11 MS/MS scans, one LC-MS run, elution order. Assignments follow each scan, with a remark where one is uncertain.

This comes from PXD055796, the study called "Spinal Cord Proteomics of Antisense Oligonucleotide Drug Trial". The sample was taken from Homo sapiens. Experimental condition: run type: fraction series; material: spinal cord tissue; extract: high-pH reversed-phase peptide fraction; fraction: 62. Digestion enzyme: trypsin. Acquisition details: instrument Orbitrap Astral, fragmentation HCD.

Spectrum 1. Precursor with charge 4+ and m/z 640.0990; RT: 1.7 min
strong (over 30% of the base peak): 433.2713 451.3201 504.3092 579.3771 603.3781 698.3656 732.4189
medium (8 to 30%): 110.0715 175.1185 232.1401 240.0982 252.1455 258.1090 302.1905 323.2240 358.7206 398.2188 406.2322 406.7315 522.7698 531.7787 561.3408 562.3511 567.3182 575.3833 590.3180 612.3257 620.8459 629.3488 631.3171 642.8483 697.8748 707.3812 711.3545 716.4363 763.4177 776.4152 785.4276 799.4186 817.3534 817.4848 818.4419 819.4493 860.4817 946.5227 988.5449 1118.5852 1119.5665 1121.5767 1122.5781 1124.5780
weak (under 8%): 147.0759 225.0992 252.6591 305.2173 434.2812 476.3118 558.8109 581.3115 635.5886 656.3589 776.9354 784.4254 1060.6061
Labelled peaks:
451.3201	y1 +K(+304.21)
579.3771	y2 +Q
716.4363	y3 +H
358.7206	y3 2+
817.4848	y4 +T
946.5227	y5 +E
531.7787	y15 4+
433.2713	b1 +(+304.21)-Q
504.3092	b2 +A
603.3781	b3 +V
732.4189	b4 +E
860.4817	b5 +Q
988.5449	b6 +Q
562.3511	y2-NH3
776.4152	y10-NH3 2+
476.3118	a2
575.3833	a3
635.5886	prec-NH3 4+
225.0992	internal SH
240.0982	internal EQ-H2O
258.1090	internal EQ
110.0715	imm H
Proposed peptide: (+304.21)-QAVEQQIQ(+0.98)SHRETHQK(+304.21) picked at isotope +1
Assignment confidence: 60%
Other possibilities: (+304.21)-QAVEQQ(+0.98)IQSHRETHQK(+304.21) picked at isotope +1 (20%); (+304.21)-QAVEQQIQSHRETHQK(+304.21) picked at isotope +2 (5%)

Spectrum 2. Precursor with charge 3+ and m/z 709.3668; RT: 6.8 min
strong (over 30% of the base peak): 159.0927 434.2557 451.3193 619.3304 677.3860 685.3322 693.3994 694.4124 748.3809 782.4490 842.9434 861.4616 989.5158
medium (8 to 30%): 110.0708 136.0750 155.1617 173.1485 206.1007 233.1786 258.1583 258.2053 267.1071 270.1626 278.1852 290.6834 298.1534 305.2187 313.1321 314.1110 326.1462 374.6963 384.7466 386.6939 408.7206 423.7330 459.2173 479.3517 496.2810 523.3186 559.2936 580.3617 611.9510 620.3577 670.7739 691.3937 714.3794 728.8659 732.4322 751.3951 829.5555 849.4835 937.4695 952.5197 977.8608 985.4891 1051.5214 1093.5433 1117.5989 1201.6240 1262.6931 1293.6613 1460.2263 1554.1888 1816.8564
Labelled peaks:
451.3193	y1 +K(+304.21)
580.3617	y2 +E
290.6834	y2 2+
423.7330	y4 2+ +HE
620.3577	b3 +(+304.21)-VSE
751.3951	b4 +M
937.4695	b5 +W
1051.5214	b6 +N
691.3937	y3-H2O
110.0708	imm H
159.0927	imm W
Proposed peptide: (+304.21)-VSEMWNEVHEEK(+304.21) picked at isotope +1
Assignment confidence: 99%
Mods: a TMTpro tag on the N-terminus and a TMTpro tag on K12
Chemical formula: C81[13C]14H147N19[15N]4O29S
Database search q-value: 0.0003
Order not shown by the fragments: V1-E3, E7-V8, H9-E10

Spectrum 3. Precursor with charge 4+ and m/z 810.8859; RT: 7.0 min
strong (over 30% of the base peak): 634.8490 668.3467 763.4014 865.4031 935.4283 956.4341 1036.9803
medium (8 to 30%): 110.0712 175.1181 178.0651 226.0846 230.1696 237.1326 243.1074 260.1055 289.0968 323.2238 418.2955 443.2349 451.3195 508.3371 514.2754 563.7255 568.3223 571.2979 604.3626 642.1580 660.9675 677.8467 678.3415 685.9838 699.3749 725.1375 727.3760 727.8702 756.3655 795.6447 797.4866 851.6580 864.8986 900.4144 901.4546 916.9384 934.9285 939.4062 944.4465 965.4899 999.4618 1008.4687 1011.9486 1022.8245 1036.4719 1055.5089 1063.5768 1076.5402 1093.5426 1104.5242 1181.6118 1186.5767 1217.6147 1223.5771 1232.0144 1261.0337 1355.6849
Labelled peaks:
175.1181	y1 +R
443.2349	y5
514.2754	y6 +A
571.2979	y7 +G
668.3467	y8 +P
956.4341	y10 +C(+57.02)Q
1055.5089	y11 +V
756.3655	y16 2+
1011.9486	y20 2+
418.2955	b1 +(+304.21)-L
604.3626	b3 +GE
1104.5242	b7
1217.6147	b8 +L
677.8467	b9 2+ +H
727.3760	b10 2+ +V
864.8986	b12 2+ +C(+57.02)D
900.4144	b13 2+ +A
1036.4719	b16 2+ +SQG
939.4062	y10-NH3
934.9285	b14-H2O 2+
935.4283	b14-NH3 2+
999.4618	b15-NH3 2+
1076.5402	a7
237.1326	internal HV
260.1055	internal VC(+57.02)
289.0968	internal C(+57.02)Q
110.0712	imm H
865.4031	b12 2+ isotope
1036.9803	b16 2+ isotope
Proposed peptide: (+304.21)-LGEPC(+57.02)DQLHVC(+57.02)DASQGLVC(+57.02)QPGAGPGGR picked at isotope +1
Assignment confidence: 99%
Mods: a TMTpro tag on the N-terminus, carbamidomethylation on C5, carbamidomethylation on C11 and carbamidomethylation on C19
Chemical formula: C127[13C]7H216N40[15N]2O45S3
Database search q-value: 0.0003
Order not shown by the fragments: G2-E3, P4-Q7, C11-D12, S14-G16, C19-Q20, G24-G27

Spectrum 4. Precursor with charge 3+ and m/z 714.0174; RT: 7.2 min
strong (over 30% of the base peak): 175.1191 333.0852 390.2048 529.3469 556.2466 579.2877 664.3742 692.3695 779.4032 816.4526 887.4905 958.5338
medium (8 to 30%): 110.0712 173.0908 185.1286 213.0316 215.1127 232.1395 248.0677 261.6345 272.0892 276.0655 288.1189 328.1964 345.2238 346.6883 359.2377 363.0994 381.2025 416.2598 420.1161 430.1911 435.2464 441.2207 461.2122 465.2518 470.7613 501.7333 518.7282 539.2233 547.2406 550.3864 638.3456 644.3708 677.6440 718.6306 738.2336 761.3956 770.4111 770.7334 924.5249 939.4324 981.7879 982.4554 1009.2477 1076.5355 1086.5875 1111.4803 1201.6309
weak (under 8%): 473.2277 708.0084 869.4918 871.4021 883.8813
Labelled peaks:
175.1191	y1 +R
232.1395	y2 +G
345.2238	y3 +L
416.2598	y4 +A
529.3469	y5 +L
644.3708	y6 +D
816.4526	y8 +TA
887.4905	y9 +A
958.5338	y10 +A
1086.5875	y12 +GA
579.2877	b3 +(+304.21)-C(+57.02)GG
692.3695	b4 +L
779.4032	b5 +S
939.4324	b6 +C(+57.02)
1111.4803	b8 +N(+0.98)G
215.1127	y2-NH3
328.1964	y3-NH3
869.4918	y9-H2O
435.2464	y9-H2O 2+
470.7613	y10-H2O 2+
761.3956	b5-H2O
664.3742	a4
708.0084	prec-H2O 3+
173.0908	internal AT
185.1286	internal LA
248.0677	internal SC(+57.02)
276.0655	internal C(+57.02)N(+0.98)
288.1189	internal TAD
333.0852	internal C(+57.02)N(+0.98)G
420.1161	internal SC(+57.02)N(+0.98)G
Proposed peptide: (+304.21)-C(+57.02)GGLSC(+57.02)N(+0.98)GAAATADLALGR
Assignment confidence: 99%
Mods: a TMTpro tag on the N-terminus, carbamidomethylation on C1, carbamidomethylation on C6 and deamidation on N7
Chemical formula: C80[13C]7H147N25[15N]2O31S2
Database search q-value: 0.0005
Order not shown by the fragments: C1-G3, T12-A13

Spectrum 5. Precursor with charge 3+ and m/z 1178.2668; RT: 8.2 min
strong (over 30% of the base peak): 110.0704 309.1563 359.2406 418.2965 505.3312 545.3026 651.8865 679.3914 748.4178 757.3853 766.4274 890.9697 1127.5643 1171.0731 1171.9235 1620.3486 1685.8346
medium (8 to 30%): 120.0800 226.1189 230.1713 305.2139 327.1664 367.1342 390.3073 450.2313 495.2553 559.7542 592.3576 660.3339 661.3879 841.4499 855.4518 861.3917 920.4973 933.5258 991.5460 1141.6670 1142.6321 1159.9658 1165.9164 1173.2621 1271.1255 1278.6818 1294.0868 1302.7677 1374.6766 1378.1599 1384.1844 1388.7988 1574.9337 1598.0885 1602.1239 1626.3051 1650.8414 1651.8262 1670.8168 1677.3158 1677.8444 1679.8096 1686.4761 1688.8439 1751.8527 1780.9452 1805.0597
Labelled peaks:
359.2406	y3 +LAR
545.3026	y5 +AD
660.3339	y6 +D
757.3853	y7 +P
1302.7677	y9 +K(+304.21)L
651.8865	y9 2+
855.4518	y12 2+ +EYD
1780.9452	y13 +A
890.9697	y13 2+
1127.5643	y18 2+
1171.0731	y19 2+ +S
1271.1255	y21 2+ +TV
418.2965	b1 +(+304.21)-L
505.3312	b2 +S
592.3576	b3 +S
679.3914	b4 +S
766.4274	b5 +S
920.4973	b7 +PG
991.5460	b8 +A
1278.6818	b11 +TVS
1751.8527	b16
1374.6766	y24-H2O 2+
661.3879	b4-H2O
748.4178	b5-H2O
1670.8168	b28-NH3 2+
390.3073	a1
1171.9235	prec-H2O 3+
226.1189	internal PGA
327.1664	internal PGAT
305.2139	intact tag
Proposed peptide: (+304.21)-LSSSSPGATVSPSSSDAEYDK(+304.21)LPDADLAR picked at isotope +1
Assignment confidence: 99%
Mods: a TMTpro tag on the N-terminus and a TMTpro tag on K21
Chemical formula: C138[13C]14H245N35[15N]4O56
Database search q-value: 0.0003
Order not shown by the fragments: P6-G7, T9-V10, P12-D16, E18-D20, K21-L22, A25-D26, L27-R29

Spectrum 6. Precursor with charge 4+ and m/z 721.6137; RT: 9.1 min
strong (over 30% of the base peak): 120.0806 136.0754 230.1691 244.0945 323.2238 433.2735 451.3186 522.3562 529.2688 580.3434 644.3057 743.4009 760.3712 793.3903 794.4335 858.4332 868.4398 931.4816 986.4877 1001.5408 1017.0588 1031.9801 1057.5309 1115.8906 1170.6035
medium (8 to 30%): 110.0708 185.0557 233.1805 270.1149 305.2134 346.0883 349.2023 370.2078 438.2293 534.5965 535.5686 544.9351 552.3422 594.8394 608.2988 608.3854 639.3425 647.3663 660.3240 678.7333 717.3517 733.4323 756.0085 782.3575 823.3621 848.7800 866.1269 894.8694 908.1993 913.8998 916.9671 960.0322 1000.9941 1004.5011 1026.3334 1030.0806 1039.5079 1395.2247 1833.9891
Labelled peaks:
451.3186	y1 +K(+304.21)
522.3562	y2 +A
644.3057	y9 2+
793.3903	y12 2+ +QAV
433.2735	b1 +(+304.21)-Q
580.3434	b2 +F
743.4009	b3 +Y
858.4332	b4 +D
986.4877	b5 +Q
1057.5309	b6 +A
1170.6035	b7 +L
1004.5011	y16-H2O 2+
1039.5079	b6-H2O
552.3422	a2
717.3517	prec-NH3 4+
244.0945	internal DQ
370.2078	internal LQQ
120.0806	imm F
136.0754	imm Y
305.2134	intact tag
Proposed peptide: (+304.21)-QFYDQALQQAVVDDDANNAK(+304.21) plus a sodium ion in place of a proton (+21.982 Da), site not determined
Assignment confidence: 90%

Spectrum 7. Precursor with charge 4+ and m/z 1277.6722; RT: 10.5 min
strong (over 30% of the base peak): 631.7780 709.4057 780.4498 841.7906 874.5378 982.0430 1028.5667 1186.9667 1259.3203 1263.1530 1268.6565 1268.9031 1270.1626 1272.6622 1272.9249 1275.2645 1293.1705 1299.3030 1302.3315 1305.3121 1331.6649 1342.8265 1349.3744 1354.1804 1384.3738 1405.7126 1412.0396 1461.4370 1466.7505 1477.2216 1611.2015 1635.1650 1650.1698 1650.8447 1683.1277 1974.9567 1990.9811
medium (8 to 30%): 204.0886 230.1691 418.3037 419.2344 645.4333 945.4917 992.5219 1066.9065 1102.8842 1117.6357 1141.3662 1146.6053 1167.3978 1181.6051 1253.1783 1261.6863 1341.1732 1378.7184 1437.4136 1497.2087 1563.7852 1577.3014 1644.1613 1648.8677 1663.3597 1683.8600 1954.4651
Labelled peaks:
709.4057	y3 +EEK(+304.21)
780.4498	y4 +A
1261.6863	y17 2+
1028.5667	y19 3+ +EK(+304.21)
418.3037	b1 +(+304.21)-I
645.4333	b3 +IN
1341.1732	b19 2+
1253.1783	y17-NH3 2+
1272.6622	prec-H2O 4+
1272.9249	prec-NH3 4+
Proposed peptide: (+304.21)-IINLDNESQTTSSSNNEK(+304.21)PGEQEK(+304.21)EEDIAVLAEEK(+304.21) picked at isotope +2
Assignment confidence: 35%
Other possibilities: (+304.21)-LNNHLEAAIHEAM(+15.99)SELDK(+304.21)MSGTVHQIPQGDRQMRPPK(+304.21) (15%); (+304.21)-IINLDN(+0.98)ESQTTSSSNNEK(+304.21)PGEQEK(+304.21)EEDIAVLAEEK(+304.21) picked at isotope +1 (5%); (+304.21)-IIN(+0.98)LDNESQTTSSSNNEK(+304.21)PGEQEK(+304.21)EEDIAVLAEEK(+304.21) picked at isotope +1 (5%); none of these (40%)

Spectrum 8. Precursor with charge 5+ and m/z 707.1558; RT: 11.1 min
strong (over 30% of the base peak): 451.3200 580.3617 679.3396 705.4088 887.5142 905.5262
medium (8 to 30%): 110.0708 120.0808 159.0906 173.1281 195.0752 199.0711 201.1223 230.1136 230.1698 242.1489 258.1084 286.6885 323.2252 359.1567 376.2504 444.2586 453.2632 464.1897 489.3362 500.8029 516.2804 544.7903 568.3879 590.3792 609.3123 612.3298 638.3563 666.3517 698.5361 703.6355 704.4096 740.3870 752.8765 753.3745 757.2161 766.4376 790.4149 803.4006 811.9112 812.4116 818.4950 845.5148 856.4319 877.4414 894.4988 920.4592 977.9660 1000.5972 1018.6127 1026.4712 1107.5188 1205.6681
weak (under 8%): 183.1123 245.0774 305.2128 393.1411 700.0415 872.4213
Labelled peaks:
451.3200	y1 +K(+304.21)
580.3617	y2 +E
766.4376	y3 +W
894.4988	y4 +Q
516.2804	y5 2+ +H
544.7903	y6 2+ +G
609.3123	y7 2+ +E
811.9112	y10 2+ +TFR(+0.98)
877.4414	y11 2+ +M
376.2504	b1 +(+304.21)-A
489.3362	b2 +I
590.3792	b3 +T
705.4088	b4 +D
818.4950	b5 +L
905.5262	b6 +S
1018.6127	b7 +L
679.3396	y8-NH3 2+
752.8765	y9-NH3 2+
803.4006	y10-NH3 2+
1026.4712	y14-NH3 2+
887.5142	b6-H2O
1000.5972	b7-H2O
173.1281	internal LS-CO
183.1123	internal LS-H2O
201.1223	internal LS
230.1136	internal QE-CO
242.1489	internal LQ
245.0774	internal DE
258.1084	internal QE
359.1567	internal QET
110.0708	imm H
120.0808	imm F
159.0906	imm W
305.2128	intact tag
753.3745	y9-NH3 2+ isotope
812.4116	y10 2+ isotope
Proposed peptide: (+304.21)-AITDLSLQETSADEMTFR(+0.98)EGHQWEK(+304.21)
Assignment confidence: 85%
Other possibilities: none of these (15%)
Mods: a TMTpro tag on the N-terminus, citrullination on R18 and a TMTpro tag on K25
Chemical formula: C141[13C]14H241N35[15N]4O52S
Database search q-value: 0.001
Order not shown by the fragments: Q8-E14, T16-R18

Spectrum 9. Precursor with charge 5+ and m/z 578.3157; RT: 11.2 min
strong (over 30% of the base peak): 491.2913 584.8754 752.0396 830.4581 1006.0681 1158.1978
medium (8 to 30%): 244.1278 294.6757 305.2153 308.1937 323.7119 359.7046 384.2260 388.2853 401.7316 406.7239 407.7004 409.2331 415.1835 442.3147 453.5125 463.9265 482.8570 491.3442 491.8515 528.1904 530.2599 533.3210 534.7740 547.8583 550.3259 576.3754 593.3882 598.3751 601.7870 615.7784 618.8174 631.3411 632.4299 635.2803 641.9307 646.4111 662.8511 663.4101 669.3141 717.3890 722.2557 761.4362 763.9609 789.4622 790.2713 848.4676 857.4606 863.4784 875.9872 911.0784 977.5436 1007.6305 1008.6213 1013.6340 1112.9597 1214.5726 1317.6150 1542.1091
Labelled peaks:
442.3147	y2 2+ +K(+304.21)K(+304.21)
491.8515	y3 2+ +V
584.8754	y5 2+ +GE
491.2913	b1 +(+304.21)-W
717.3890	b3 +PE
547.8583	y4-NH3 2+
576.3754	y5-NH3 2+
632.4299	y6-H2O 2+
415.1835	internal EDLG
305.2153	intact tag
Proposed peptide: (+304.21)-WPEVDDDSIEDLGEVK(+304.21)K(+304.21) picked at isotope +1
Assignment confidence: 60%
Other possibilities: none of these (40%)

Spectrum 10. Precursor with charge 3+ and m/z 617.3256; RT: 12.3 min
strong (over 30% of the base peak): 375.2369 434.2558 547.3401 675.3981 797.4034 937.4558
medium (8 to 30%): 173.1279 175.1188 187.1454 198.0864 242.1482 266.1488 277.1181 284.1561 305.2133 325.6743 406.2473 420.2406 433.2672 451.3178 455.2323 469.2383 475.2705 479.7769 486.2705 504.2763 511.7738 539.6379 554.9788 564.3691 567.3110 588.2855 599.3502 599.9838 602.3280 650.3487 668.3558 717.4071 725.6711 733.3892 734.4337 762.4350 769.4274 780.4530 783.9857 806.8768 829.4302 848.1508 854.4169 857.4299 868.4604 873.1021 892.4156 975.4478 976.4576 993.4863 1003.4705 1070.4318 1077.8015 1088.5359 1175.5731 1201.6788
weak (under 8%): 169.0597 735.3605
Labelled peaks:
175.1188	y1 +R
375.2369	y3 +SL
504.2763	y4 +E
892.4156	y7 +C(+57.02)DL
993.4863	y8 +T
433.2672	b1 +(+304.21)-Q
486.2705	y4-H2O
599.3502	y5-H2O
975.4478	y8-H2O
976.4576	y8-NH3
1088.5359	y9-H2O
1175.5731	y10-H2O
588.2855	y10-H2O 2+
305.2133	intact tag
Proposed peptide: (+304.21)-QLQ(-17.03)SLTC(+57.02)DLESLR
Assignment confidence: 45%
Other possibilities: none of these (55%)

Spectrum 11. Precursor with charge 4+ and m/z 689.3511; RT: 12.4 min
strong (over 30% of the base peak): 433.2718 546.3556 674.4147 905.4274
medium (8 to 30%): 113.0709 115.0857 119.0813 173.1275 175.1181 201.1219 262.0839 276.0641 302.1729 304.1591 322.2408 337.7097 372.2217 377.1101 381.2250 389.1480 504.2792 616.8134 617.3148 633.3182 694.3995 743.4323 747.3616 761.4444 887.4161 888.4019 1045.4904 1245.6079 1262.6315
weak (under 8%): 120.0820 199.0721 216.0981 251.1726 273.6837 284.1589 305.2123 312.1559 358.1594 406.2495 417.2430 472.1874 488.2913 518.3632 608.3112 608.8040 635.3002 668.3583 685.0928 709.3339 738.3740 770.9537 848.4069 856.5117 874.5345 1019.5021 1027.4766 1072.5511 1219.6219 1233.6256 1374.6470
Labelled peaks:
175.1181	y1 +R
304.1591	y2 +E
417.2430	y3 +L
504.2792	y4 +S
633.3182	y5 +E
1262.6315	y11
433.2718	b1 +(+304.21)-Q
546.3556	b2 +L
674.4147	b3 +Q
761.4444	b4 +S
874.5345	b5 +L
888.4019	y8-H2O
1045.4904	y9-NH3
1245.6079	y11-NH3
1374.6470	y12-NH3
743.4323	b4-H2O
856.5117	b5-H2O
518.3632	a2
685.0928	prec-NH3 4+
173.1275	internal SL-CO
201.1219	internal SL
216.0981	internal QS
262.0839	internal TC(+57.02)
276.0641	internal C(+57.02)D
284.1589	internal SLT-H2O
302.1729	internal SLT
358.1594	internal DLE
377.1101	internal TC(+57.02)D
389.1480	internal C(+57.02)DL
305.2123	intact tag
Proposed peptide: (+304.21)-QLQSLTC(+57.02)DLESLRGTN(+0.98)ESLER
Assignment confidence: 75%
Other possibilities: (+304.21)-QLQSLTC(+57.02)DLESLRGTNESLER picked at isotope +1 (10%)